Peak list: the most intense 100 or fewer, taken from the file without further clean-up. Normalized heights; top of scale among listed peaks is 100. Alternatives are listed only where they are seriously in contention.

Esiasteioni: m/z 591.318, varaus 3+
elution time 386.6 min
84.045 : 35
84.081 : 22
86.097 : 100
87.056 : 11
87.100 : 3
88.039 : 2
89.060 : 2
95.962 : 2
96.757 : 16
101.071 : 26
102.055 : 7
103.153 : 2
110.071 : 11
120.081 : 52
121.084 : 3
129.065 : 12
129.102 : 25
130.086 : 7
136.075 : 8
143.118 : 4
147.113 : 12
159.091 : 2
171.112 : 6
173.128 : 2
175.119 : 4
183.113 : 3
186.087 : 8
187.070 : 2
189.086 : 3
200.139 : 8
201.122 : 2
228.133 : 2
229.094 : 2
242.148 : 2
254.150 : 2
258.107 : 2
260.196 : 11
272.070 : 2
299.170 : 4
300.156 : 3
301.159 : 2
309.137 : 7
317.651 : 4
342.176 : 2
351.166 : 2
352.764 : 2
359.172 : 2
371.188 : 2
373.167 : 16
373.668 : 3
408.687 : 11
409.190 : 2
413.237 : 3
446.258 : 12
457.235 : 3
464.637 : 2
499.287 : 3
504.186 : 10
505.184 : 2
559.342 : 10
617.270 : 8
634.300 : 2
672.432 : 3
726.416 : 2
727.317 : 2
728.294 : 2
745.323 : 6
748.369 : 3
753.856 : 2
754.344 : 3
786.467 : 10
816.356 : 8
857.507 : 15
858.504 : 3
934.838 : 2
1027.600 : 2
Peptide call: QC[Carbamidomethyl]ASGLQAVANIIGEIK
Match confidence: 0.99
Chemical formula: C75H130N22O25S
Theoretical neutral mass: 1770.9298 Da
Explained intensity: 66%
Cleavages seen: 11 of 16
Observed mass: 1770.932 Da
Residues the ladder does not order: Q1-G5, G14-E15
Identified fragments:
- E-H2O immonium, 84.045
- K-NH3 immonium, 84.081
- L/I immonium, 86.097
- N immonium, 87.056
- L/I immonium M+1, 87.100
- a1, 101.071
- E immonium, 102.055
- y1-H2O, 129.102
- y1-NH3, 130.086
- int(GL-CO), 143.118
- y1, 147.113
- int(GL), 171.112
- int(AN), 186.087
- int(GE), 187.070
- int(NI-CO), 200.139
- int(NI), 228.133
- int(LQ), 242.148
- y2, 260.196
- b2-NH3, 272.070
- int(GLQ), 299.170
- int(IGE), 300.156
- int(IIGE), 413.237
- y4, 446.258
- b5, 504.186
- b5 M+1, 505.184
- y5, 559.342
- b6, 617.270
- y6, 672.432
- b7-H2O, 727.317
- b7-NH3, 728.294
- b7, 745.323
- y7, 786.467
- b8, 816.356
- y8, 857.507
- y8 M+1, 858.504
- y10, 1027.600

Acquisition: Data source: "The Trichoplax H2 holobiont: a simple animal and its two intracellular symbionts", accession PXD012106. Organism: Trichoplax sp. H2. Experimental condition: material: whole animals. Peptides were produced with trypsin as the protease. Mass spectrometer: Q Exactive. Fragmentation method: HCD.